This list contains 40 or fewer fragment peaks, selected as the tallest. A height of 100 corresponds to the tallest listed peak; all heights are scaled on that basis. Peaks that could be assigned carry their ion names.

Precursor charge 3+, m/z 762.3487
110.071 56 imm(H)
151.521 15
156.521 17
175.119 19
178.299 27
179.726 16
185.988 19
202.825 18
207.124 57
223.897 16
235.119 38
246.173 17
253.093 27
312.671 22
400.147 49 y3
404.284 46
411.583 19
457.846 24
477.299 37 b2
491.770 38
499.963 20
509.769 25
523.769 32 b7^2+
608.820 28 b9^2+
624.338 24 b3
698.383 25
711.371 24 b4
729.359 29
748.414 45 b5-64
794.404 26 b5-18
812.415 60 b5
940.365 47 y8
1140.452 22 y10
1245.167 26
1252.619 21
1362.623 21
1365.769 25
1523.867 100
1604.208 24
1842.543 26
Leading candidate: (tmtpro)-TAM(ox)STPHVAEPAENEHDE
Confidence in the match: almost certain, 99%
Runners-up: nothing close
Intensity explained: 37% | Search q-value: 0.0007 | From protein: Moesin (Msn, P26041) | Protein's organism: Mus musculus | Precursor neutral mass: 2284.024 Da | Order not shown by the fragments: T1-A2, P6-H7, P11-E15, H16-E18

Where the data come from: The sample originates from Mus musculus. Recorded for this sample: strain: C57BL/6J; genotype: wild type; mixed in run: ages 6, 15, 24 and 30 months. The proteins underwent trypsin digestion. Acquisition instrument: Orbitrap Fusion Lumos.